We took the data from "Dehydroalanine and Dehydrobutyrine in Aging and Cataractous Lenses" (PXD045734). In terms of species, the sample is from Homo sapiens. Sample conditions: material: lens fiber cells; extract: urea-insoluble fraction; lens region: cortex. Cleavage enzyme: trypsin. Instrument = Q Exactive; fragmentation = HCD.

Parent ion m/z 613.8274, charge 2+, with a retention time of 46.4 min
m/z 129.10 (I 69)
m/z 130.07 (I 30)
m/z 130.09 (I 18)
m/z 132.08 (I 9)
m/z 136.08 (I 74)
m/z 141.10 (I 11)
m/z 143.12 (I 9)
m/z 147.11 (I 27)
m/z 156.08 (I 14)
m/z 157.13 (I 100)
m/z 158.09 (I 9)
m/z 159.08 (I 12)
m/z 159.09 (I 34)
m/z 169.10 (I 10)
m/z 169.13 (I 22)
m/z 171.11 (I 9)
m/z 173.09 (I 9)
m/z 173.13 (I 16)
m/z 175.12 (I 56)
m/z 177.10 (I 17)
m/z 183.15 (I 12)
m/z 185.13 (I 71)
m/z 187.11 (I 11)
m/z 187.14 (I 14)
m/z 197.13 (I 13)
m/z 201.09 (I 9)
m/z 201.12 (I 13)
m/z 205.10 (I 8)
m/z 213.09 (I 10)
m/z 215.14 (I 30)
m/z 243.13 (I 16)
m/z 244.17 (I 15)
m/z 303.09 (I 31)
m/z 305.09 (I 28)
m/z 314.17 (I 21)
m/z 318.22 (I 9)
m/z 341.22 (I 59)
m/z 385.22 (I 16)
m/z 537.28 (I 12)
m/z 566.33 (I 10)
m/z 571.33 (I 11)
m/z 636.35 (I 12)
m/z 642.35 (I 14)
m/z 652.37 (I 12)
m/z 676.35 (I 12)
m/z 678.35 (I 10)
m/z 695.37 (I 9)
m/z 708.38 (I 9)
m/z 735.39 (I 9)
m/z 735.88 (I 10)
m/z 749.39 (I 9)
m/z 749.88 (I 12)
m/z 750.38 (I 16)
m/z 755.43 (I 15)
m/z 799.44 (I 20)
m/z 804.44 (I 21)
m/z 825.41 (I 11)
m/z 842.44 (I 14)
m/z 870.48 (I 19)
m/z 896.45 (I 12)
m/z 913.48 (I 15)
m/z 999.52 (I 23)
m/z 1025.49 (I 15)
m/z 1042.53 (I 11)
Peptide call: ALEAFETFK(+43.01)K 90%
Modified residues: carbamylation on K9
Molecular formula: C57H87N13O17
Error: +4.9 ppm
Matched intensity: 33%
Bonds covered: 7 of 9
From protein: Sorbitol dehydrogenase (SORD, Q00796)
Protein positions: 331-340
Measured neutral mass: 1225.640 Da
Residues whose order the peaks leave open: A1-L2, T7-F8
Fragment ions: a2 = 157.13 | b2 = 185.13 | y1-H2O = 129.10 | y1 = 147.11 | b3 = 314.17 | y1-NH3 = 130.09 | y7 = 913.48 | y8-NH3 = 1025.49 | y6 = 842.44 | y7-NH3 = 896.45 | y8 = 1042.53 | y6-NH3 = 825.41 | y4 = 566.33 | y5-NH3 = 678.35 | y5 = 695.37 | y2 = 318.22